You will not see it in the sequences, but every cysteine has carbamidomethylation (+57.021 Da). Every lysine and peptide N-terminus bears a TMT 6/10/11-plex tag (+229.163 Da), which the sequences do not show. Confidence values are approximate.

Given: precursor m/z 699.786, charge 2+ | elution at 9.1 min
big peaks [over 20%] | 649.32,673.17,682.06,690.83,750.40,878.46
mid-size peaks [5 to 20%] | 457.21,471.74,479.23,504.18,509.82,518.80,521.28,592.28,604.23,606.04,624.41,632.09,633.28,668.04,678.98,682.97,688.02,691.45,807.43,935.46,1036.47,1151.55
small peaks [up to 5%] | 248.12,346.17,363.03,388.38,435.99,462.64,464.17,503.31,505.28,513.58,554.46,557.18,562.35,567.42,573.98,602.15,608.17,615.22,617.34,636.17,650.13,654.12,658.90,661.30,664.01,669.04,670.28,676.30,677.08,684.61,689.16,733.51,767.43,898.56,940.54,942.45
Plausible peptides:
* DCGSTGAGTDND: almost certain
Mods: only the fixed ones
Theoretical neutral mass: 1397.5568 Da
Backbone bonds with an ion: 6 of 11
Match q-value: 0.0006
Organism: Homo sapiens
Observed mass: 1397.557 Da
Fragment matches:
* 248.12 = y2
* 346.17 = y3-NH3
* 464.17 = y4
* 503.31 = y5-H2O
* 504.18 = y5-NH3
* 505.28 = b2
* 521.28 = y5
* 562.35 = b3
* 592.28 = y6
* 649.32 = y7 or b4
* 690.83 = prec-H2O++
* 750.40 = y8 or b5
* 807.43 = b6
* 878.46 = b7
* 935.46 = b8
* 1036.47 = b9 or y11-H2O
* 1151.55 = b10

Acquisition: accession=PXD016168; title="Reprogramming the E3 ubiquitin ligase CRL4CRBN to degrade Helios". The sample material stems from Homo sapiens. The sample: run type: fraction series; strain: Jurkat; material: cells; health: T-cell acute lymphoblastic leukemia cell line; time: 4 hours; tmt channels: vehicle (DMSO) x3, ALV1 1 µM, ALV2 1 µM; fraction: 8. Enzymatic digestion was performed using trypsin. These are CID spectra acquired on Orbitrap Fusion Lumos. The fragment scans are low resolution (about ±0.5 m/z).